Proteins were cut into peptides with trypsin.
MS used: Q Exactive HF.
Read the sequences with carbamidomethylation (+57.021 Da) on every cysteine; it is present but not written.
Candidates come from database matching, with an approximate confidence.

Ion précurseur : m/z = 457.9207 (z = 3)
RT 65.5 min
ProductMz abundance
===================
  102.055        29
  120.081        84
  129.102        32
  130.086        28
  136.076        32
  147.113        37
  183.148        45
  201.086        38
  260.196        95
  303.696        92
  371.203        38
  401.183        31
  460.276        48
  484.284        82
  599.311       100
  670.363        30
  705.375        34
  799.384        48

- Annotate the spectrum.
  147.113 = y1; 260.196 = y2; 460.276 = y4; 371.203 = b3; 484.284 = b4; 599.311 = b5; 799.384 = b7; 129.102 = y1-H2O; 130.086 = y1-NH3; 120.081 = b2-NH3 2+; 201.086 = int(AE); 102.055 = Imm-E

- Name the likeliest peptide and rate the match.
  RVDLDAEIAELK
Confidence in the match: 99%